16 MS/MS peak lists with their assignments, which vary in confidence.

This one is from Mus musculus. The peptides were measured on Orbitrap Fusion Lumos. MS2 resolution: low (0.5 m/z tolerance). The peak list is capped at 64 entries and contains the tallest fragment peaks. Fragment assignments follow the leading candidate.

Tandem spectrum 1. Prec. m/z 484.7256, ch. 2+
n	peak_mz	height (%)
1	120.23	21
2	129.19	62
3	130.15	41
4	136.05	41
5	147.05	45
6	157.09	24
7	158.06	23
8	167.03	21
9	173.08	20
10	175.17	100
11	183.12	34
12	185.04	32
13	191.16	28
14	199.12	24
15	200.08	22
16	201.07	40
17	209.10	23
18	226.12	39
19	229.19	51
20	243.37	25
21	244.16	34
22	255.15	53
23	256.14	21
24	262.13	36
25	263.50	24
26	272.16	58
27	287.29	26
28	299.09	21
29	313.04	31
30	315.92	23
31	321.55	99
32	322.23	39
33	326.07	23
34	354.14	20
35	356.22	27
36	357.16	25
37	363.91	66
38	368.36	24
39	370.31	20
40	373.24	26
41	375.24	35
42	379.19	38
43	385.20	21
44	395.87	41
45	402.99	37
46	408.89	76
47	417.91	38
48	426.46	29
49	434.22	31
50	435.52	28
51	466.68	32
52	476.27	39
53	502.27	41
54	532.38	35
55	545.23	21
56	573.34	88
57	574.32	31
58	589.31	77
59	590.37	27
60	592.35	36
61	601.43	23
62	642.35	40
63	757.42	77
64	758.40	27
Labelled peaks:
175.17: y1
262.13: y2
375.24: y3
476.27: y4
573.34: y5
287.29: y5^2
229.19: b2
157.09: y1-H2O
642.35: y6-H3PO4
757.42: y7-H3PO4
201.07: a2
574.32: y5 M+1
758.40: y7-H3PO4 M+1
Proposed peptides:
* LDS(ph)PTLSR, very strong
Chemical formula: C37H66N11O17P; Species: Mus musculus

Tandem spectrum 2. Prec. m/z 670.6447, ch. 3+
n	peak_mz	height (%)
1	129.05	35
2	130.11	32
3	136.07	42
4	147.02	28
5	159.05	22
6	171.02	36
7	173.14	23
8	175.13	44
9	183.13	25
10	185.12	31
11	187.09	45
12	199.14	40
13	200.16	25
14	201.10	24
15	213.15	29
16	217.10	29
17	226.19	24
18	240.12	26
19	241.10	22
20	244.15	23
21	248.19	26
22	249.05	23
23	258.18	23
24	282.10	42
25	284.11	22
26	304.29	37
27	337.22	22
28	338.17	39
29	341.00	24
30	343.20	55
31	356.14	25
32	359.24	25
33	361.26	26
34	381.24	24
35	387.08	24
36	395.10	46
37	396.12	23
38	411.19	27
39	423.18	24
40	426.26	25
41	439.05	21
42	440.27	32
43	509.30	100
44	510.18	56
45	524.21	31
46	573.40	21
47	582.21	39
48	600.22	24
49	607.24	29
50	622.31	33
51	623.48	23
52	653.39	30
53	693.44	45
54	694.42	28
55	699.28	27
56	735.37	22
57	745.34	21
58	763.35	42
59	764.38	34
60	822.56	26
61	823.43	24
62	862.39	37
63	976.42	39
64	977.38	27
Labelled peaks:
175.13: y1
343.20: y3
510.18: y4
607.24: y5
304.29: y5^2
338.17: b3
600.22: b5
763.35: b6
862.39: b7
976.42: b8
509.30: y5-H3PO4
622.31: y6-H3PO4
693.44: y7-H3PO4
582.21: b5-H2O
745.34: b6-H2O
136.07: imm Y
977.38: b8 M+1
Proposed peptides:
* EHAFDYVNIEALPS(ph)PAR selected as M+1, very strong
Chemical formula: C87H130N23O30P; Species: Mus musculus

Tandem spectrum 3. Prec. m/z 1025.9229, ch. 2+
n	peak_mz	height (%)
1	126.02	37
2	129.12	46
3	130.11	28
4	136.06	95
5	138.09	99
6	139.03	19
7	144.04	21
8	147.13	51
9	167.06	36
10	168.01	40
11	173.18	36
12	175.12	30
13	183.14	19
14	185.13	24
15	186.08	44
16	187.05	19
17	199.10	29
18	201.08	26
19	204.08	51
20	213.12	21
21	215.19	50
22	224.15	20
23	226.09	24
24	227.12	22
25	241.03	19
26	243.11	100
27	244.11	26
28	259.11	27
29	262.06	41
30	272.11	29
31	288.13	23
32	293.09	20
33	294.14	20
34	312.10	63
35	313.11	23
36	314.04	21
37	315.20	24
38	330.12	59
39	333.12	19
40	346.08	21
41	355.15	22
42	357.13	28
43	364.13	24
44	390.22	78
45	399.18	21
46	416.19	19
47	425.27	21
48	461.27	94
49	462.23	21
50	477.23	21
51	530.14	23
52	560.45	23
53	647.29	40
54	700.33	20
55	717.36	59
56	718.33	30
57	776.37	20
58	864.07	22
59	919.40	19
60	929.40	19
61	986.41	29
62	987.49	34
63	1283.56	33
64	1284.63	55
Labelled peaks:
147.13: y1
262.06: y2
333.12: y3
390.22: y4
461.27: y5
647.29: y7
776.37: y8
243.11: b2
330.12: b3
129.12: y1-H2O
315.20: y3-H2O
312.10: b3-H2O
425.27: b4-H2O
919.40: b8-H3PO4
215.19: a2
136.06: imm Y
462.23: y5 M+1
Proposed peptides:
* LESLYS(ph)DEEEESVAGADK, strong
* LES(ph)LYSDEEEESVAGADK, very weak
The site of the modification is ambiguous.
Chemical formula: C82H128N19O40P; Species: Mus musculus

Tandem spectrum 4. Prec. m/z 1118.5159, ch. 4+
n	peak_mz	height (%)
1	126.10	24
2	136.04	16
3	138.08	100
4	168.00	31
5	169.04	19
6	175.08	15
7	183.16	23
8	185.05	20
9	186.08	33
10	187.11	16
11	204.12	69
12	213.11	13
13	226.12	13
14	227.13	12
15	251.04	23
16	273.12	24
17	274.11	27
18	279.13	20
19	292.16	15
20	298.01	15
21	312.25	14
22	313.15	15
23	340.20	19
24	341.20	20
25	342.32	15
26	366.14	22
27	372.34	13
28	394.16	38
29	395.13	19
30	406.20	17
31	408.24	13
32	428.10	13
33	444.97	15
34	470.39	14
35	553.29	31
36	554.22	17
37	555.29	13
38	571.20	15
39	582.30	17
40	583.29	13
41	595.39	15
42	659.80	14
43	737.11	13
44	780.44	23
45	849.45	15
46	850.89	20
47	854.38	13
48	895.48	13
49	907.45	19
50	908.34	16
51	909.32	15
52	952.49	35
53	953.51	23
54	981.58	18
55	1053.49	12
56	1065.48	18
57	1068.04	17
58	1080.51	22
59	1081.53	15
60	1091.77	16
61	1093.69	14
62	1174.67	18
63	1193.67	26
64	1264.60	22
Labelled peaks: none
Proposed peptides: unknown

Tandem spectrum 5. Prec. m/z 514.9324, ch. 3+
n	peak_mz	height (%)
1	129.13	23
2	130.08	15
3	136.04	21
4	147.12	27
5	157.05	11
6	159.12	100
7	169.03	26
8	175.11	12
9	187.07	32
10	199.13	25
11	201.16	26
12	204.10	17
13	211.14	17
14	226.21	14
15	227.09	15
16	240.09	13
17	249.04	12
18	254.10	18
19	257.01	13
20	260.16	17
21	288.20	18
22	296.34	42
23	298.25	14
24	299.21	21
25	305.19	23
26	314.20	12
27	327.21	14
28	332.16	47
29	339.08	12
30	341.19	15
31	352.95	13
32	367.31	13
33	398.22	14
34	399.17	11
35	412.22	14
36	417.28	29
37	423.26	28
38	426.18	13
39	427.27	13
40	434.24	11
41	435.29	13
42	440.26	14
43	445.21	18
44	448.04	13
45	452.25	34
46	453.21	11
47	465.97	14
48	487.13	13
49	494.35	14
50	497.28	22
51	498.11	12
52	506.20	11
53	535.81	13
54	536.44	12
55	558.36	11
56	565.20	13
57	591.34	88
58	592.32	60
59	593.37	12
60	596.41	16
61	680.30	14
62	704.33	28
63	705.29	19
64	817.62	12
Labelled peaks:
147.12: y1
260.16: y2
423.26: y3
494.35: y4
591.34: y5
296.34: y5^2
704.33: y6
187.07: b2
129.13: y1-H2O
159.12: a2
136.04: imm Y
Proposed peptides:
* SVSTS(ph)PSILPAYLK, moderate
* SVSTSPS(ph)ILPAYLK, very weak
The site of the modification is ambiguous.
Species: Mus musculus

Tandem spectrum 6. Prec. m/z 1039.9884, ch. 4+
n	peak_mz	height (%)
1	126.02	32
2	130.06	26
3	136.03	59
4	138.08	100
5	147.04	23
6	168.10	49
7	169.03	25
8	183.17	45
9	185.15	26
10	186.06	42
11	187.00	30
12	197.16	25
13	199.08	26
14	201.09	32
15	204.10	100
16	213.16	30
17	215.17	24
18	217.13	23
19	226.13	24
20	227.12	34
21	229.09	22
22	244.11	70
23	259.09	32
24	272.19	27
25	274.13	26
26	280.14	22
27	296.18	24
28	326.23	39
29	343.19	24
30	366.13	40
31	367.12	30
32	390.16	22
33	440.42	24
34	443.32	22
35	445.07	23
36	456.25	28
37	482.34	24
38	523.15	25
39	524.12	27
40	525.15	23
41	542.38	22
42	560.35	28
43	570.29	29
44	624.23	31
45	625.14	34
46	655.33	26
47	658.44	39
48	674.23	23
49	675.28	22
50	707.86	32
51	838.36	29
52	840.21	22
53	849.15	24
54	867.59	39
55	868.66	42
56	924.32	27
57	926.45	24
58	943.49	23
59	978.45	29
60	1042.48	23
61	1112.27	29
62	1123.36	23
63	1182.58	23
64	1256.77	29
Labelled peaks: none
Proposed peptides: unknown

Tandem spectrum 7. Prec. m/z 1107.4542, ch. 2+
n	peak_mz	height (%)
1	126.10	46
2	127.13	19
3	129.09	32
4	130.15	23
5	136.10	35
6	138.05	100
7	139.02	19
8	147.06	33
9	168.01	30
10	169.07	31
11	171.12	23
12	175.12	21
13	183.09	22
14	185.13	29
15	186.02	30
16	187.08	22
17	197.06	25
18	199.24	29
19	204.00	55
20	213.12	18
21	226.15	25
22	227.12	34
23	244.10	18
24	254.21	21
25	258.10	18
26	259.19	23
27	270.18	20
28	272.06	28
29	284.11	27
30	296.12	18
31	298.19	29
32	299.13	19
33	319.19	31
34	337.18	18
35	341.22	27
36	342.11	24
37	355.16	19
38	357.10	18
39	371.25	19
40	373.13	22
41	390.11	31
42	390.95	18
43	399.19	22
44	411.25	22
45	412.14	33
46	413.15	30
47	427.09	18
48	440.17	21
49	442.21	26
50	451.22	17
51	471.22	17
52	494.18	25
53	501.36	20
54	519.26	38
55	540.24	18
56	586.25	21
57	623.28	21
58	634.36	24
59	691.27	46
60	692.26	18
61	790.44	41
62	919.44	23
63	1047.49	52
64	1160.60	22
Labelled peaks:
147.06: y1
319.19: y3
390.11: y4
519.26: y5
634.36: y6
691.27: y7
790.44: y8
919.44: y9
1047.49: y11
1160.60: y12
129.09: y1-H2O
244.10: y2-H2O
185.13: b2-H2O
298.19: b3-H2O
399.19: b4-H2O
175.12: a2
692.26: y7 M+1
Proposed peptides:
* DSLTS(ph)PEDELGAEVGDEAGDK, moderate
* DSLT(ph)SPEDELGAEVGDEAGDK, very weak
* DS(ph)LTSPEDELGAEVGDEAGDK, very weak
The site of the modification is ambiguous.
Species: Mus musculus

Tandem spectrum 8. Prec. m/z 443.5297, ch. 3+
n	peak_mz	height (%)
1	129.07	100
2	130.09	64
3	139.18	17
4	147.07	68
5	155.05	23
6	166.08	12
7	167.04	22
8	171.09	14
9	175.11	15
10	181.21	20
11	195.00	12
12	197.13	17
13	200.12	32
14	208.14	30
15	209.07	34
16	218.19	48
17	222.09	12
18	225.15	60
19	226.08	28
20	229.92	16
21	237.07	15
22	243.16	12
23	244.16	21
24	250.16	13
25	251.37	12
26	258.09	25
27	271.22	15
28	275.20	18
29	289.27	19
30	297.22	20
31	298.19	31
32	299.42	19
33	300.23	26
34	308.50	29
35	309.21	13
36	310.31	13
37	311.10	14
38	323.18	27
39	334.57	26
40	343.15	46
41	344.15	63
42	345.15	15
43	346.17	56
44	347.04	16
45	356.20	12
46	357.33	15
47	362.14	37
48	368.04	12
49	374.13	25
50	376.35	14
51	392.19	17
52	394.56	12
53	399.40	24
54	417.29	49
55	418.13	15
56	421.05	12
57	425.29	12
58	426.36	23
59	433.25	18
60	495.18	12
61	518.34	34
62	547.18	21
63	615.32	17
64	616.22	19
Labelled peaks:
147.07: y1
218.19: y2
289.27: y3
346.17: y4
417.29: y5
518.34: y6
615.32: y7
225.15: b2
362.14: b3
433.25: b4
344.15: b3-H2O
197.13: a2
271.22: y3-H2O or b7^3
418.13: y5 M+1
Proposed peptides:
* SHHANS(ph)PTAGAAK, very strong
Chemical formula: C51H82N19O21P; Species: Mus musculus

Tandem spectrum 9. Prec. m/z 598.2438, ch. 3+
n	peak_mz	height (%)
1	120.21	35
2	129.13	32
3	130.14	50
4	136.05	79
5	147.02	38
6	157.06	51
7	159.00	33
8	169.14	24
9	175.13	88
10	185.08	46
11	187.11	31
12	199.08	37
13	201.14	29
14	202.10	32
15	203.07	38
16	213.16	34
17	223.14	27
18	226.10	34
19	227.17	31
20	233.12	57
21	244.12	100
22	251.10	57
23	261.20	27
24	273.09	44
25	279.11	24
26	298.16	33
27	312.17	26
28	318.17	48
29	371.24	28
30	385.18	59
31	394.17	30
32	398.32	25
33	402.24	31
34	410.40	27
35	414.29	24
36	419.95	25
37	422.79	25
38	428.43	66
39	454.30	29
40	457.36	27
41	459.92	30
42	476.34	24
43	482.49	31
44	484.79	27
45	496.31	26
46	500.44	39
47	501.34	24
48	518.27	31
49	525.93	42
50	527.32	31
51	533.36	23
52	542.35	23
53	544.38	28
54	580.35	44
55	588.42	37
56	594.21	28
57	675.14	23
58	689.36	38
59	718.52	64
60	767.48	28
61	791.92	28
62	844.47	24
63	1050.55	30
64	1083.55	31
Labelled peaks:
147.02: y1
244.12: y2
402.24: y4
588.42: y6
689.36: y7
394.17: y8^2
203.07: b2
318.17: b3
129.13: y1-H2O
226.10: y2-H2O
542.35: y11-H3PO4^2
844.47: y15-H2O^2
175.13: a2
594.21: b5-H2O or b10-H2O^2
136.05: imm Y
Proposed peptides:
* SDDYMPMS(ph)PTSVSAPK, very strong
Chemical formula: C72H114N17O30PS2; Species: Mus musculus

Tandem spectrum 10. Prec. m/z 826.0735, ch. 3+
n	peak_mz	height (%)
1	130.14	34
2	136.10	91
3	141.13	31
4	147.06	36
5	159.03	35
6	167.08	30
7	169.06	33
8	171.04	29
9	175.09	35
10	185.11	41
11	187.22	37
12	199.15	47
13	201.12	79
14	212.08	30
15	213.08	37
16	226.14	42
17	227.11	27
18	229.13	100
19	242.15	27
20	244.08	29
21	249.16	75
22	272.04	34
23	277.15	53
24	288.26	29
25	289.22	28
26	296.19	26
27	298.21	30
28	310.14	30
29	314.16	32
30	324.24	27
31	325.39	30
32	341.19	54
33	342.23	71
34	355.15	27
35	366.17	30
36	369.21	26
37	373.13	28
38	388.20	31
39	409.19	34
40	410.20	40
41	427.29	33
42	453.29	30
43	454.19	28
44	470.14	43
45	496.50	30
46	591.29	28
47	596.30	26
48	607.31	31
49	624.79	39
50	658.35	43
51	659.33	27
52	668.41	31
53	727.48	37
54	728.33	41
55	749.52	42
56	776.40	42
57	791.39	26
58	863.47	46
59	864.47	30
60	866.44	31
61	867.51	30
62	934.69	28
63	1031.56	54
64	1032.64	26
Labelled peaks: none
Proposed peptides: no reliable match

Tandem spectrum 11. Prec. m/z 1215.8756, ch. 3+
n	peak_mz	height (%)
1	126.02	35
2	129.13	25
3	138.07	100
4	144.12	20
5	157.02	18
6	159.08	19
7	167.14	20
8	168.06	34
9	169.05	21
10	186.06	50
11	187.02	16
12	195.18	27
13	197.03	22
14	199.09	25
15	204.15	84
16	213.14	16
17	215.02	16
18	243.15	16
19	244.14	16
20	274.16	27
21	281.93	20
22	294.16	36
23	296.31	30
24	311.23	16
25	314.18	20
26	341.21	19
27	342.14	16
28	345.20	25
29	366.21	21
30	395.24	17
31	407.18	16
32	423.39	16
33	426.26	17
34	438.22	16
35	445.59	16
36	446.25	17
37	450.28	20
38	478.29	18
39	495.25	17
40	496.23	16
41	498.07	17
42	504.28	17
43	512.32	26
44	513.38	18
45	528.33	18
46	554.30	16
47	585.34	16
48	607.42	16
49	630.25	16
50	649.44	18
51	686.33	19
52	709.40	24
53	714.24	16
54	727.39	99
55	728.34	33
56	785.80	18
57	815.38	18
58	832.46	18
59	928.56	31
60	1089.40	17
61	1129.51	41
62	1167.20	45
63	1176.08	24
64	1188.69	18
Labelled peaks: none
Proposed peptides: unidentified

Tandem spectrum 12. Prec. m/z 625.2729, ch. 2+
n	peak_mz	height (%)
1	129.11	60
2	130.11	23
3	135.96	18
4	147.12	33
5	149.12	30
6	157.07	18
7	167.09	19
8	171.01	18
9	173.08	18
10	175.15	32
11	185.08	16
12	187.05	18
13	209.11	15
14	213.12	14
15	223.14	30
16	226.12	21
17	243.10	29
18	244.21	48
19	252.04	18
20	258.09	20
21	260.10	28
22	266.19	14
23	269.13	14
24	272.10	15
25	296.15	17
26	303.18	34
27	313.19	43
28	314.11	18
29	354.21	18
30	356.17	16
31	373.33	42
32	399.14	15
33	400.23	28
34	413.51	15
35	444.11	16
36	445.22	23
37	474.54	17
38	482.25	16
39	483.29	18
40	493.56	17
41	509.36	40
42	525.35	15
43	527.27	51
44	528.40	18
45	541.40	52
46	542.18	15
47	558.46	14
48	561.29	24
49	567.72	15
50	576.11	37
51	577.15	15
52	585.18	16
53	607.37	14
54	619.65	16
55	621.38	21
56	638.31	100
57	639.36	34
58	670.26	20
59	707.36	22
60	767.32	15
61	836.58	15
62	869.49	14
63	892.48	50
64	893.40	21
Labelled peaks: none
Proposed peptides: none found

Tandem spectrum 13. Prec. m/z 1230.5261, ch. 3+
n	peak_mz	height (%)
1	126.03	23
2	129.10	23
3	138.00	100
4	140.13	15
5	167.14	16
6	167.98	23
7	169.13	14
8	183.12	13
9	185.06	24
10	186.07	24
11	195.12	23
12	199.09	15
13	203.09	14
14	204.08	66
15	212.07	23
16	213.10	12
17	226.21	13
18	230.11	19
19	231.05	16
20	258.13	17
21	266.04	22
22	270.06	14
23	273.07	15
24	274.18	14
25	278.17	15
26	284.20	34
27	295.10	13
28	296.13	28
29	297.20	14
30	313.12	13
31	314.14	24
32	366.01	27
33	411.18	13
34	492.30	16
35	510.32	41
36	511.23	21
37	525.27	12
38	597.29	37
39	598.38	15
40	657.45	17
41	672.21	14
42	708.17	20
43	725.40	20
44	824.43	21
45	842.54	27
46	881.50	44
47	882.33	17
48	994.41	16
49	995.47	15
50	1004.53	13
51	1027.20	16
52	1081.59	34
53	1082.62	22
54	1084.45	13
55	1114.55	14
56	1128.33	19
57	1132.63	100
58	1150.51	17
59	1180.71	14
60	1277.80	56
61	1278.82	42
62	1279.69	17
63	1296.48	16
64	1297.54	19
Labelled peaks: none
Proposed peptides: no peptide assigned

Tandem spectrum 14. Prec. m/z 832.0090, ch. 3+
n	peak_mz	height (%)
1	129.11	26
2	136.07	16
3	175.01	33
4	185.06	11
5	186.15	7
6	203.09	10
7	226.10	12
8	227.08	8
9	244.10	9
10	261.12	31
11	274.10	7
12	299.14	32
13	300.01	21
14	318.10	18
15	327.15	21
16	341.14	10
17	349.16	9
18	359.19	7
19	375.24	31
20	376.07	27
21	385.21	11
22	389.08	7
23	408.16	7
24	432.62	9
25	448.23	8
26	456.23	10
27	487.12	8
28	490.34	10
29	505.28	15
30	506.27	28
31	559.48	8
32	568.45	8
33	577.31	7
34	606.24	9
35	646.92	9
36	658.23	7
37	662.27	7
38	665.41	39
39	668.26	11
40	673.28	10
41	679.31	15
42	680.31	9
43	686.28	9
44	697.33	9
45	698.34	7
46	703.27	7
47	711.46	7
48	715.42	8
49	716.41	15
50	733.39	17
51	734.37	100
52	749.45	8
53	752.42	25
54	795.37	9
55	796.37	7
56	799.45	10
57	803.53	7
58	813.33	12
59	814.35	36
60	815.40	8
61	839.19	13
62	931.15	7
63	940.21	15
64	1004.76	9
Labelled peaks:
175.01: y1
506.27: y4
662.27: y5
749.45: y6
375.24: y6^2
203.09: b2
318.10: b3
389.08: b4
646.92: y11-H3PO4^2
803.53: y14-H3PO4^2
839.19: y15-H3PO4^2
940.21: y17-H3PO4^2
185.06: b2-H2O
799.45: precursor-H3PO4^3
Proposed peptides:
* DSDAESDAGKKES(ph)DDDSRPPHR, very strong
Chemical formula: C94H149N32O46P; Species: Mus musculus

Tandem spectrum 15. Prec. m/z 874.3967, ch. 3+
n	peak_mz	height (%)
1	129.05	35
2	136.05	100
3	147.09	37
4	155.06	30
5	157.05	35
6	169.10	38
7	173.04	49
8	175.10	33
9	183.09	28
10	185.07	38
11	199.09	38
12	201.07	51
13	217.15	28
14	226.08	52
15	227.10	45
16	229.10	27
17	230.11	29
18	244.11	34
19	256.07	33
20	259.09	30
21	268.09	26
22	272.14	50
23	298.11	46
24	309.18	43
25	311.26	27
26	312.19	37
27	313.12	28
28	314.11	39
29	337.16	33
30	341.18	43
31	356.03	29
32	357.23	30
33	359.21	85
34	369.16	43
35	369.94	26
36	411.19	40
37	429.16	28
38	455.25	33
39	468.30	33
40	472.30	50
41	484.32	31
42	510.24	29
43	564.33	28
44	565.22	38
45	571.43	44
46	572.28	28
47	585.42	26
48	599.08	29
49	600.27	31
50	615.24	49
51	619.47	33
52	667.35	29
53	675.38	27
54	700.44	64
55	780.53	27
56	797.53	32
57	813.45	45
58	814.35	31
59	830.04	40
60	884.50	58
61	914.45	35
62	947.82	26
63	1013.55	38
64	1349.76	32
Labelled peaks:
175.10: y1
272.14: y2
359.21: y3
472.30: y4
571.43: y5
700.44: y6
813.45: y7
884.50: y8
1013.55: y9
947.82: y17^2
429.16: b4
675.38: y13-H3PO4^2
185.07: b2-H2O
314.11: b3-H2O
411.19: b4-H2O
Proposed peptides:
* DSEPMPASTEEPGS(ph)LEALEVLSPR, weak
* DS(ph)EPMPASTEEPGSLEALEVLSPR, very weak
* DSEPMPAS(ph)TEEPGSLEALEVLSPR, very weak
* DSEPMPAST(ph)EEPGSLEALEVLSPR, very weak
The site of the modification is ambiguous.
Species: Mus musculus

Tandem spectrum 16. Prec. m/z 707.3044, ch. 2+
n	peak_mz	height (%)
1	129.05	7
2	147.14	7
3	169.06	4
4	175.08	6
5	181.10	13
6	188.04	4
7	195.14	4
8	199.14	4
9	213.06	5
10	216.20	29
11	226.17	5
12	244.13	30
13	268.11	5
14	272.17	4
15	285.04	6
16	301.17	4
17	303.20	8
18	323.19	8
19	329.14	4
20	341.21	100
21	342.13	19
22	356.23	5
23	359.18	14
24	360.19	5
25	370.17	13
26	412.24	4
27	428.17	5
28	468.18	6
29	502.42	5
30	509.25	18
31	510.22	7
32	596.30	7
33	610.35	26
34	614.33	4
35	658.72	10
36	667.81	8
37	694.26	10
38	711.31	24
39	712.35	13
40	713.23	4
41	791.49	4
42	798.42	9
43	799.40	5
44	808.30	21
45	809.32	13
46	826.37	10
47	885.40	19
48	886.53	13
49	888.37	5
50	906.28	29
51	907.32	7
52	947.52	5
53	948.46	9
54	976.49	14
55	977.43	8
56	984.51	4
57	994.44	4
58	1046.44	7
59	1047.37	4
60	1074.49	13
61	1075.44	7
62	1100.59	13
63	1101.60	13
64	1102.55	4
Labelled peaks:
175.08: y1
359.18: y3
216.20: b2
303.20: b3
888.37: b9
244.13: y2-H2O
341.21: y3-H2O
428.17: y4-H3PO4
509.25: y4-NH3
614.33: y6-H3PO4
694.26: y6-H2O
711.31: y7-H3PO4
791.49: y7-H2O
356.23: y7-H3PO4^2
798.42: y8-H3PO4
885.40: y9-H3PO4
1100.59: y11-H3PO4
199.14: b2-NH3
285.04: b3-H2O
188.04: a2
658.72: precursor-H3PO4^2
510.22: y4-NH3 M+1
799.40: y8-H3PO4 M+1
886.53: y9-H3PO4 M+1
Proposed peptides:
* SQSQSSPSVS(ph)PSR, strong
Chemical formula: C52H89N18O26P; Species: Mus musculus